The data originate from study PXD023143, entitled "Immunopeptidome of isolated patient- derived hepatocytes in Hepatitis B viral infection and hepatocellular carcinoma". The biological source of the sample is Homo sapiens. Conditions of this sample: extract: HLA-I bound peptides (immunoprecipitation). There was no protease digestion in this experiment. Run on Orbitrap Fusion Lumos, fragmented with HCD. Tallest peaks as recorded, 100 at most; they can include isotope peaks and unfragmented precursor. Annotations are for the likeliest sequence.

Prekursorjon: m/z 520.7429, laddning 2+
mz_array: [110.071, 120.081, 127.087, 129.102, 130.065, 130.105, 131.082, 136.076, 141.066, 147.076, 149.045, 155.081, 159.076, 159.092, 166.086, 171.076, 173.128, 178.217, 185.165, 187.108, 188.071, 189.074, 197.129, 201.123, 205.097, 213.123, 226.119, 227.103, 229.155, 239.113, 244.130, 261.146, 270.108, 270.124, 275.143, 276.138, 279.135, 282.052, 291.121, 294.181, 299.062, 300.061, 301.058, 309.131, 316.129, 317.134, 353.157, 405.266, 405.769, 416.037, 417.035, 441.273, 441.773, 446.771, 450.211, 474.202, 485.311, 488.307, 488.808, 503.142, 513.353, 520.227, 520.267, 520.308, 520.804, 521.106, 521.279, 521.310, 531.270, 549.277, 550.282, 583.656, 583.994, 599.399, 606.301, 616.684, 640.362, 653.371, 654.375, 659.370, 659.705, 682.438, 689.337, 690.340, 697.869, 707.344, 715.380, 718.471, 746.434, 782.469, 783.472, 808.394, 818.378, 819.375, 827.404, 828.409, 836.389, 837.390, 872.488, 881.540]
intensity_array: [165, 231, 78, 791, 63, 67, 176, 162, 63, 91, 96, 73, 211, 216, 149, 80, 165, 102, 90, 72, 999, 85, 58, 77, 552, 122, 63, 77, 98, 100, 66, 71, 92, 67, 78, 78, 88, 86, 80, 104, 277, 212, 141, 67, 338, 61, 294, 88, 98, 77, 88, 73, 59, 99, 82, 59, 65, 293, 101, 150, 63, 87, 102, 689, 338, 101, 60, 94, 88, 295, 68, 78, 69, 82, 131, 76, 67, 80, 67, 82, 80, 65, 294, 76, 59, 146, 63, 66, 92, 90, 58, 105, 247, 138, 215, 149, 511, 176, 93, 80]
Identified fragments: 205.097 is y1; 239.113 is b2; 353.157 is b3; 450.211 is b4; 549.277 is b5; 275.143 is b5^2; 606.301 is b6; 707.344 is b7; 836.389 is b8; 316.129 is y2-H2O; 474.202 is y4-H2O; 531.270 is b5-H2O; 689.337 is b7-H2O; 818.378 is b8-H2O; 521.279 is a5; 808.394 is a8; 110.071 is imm H; 159.092 is imm W; 317.134 is y2-H2O isotope; 550.282 is b5 isotope; 690.340 is b7-H2O isotope; 819.375 is b8-H2O isotope; 837.390 is b8 isotope
Sequence: HTNPVGTEW (prob. 0.99)
Chemical formula: C46H65N13O15
Calculated mass: 1039.4723 Da
Error: -1.0 ppm
Matched intensity: 30%
Bonds covered: 7 of 8
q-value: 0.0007
Species: Homo sapiens